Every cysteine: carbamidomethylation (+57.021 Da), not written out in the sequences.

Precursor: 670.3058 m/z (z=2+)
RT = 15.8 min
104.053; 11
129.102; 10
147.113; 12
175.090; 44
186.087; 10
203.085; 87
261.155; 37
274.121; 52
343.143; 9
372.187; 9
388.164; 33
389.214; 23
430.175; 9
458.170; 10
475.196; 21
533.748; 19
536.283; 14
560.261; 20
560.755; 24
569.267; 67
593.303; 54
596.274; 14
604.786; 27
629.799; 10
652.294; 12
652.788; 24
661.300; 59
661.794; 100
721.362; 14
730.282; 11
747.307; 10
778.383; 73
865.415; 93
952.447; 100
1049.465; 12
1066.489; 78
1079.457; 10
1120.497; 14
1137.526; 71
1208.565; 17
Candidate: MAANSSGQGFQNK [0.99]
Modified residues: none | Chemical formula: C54H86N18O20S | Calculated mass: 1338.5986 Da | Mass error: -1.2 ppm | Backbone bonds with an ion: 12 of 12 | Residues whose order the peaks leave open: none
Annotation: immonium M at 104.053; y1-H2O at 129.102; y1 at 147.113; a2 at 175.090; internal-AN at 186.087; b2 at 203.085; y2 at 261.155; b3 at 274.121; y3-NH3 at 372.187; b4 at 388.164; y3 at 389.214; b5-NH3 at 458.170; b5 at 475.196; y10 2+ at 533.748; y4 at 536.283; y11-H2O 2+ at 560.261; y11-NH3 2+ at 560.755; y11 2+ at 569.267; y5 at 593.303; y12-NH3 2+ at 596.274; y12 2+ at 604.786; parent-H2O 2+ at 661.300; parent-NH3 2+ at 661.794; y6 at 721.362; b8-NH3 at 730.282; b8 at 747.307; y7 at 778.383; y8 at 865.415; y9 at 952.447; y10-NH3 at 1049.465; y10 at 1066.489; b11 at 1079.457; y11-NH3 at 1120.497; y11 at 1137.526; y12 at 1208.565

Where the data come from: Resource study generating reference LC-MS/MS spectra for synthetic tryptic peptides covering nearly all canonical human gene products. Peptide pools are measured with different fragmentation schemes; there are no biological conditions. The sample: run type: standard. How were the ions fragmented? By HCD. The sample consists of synthetic peptides.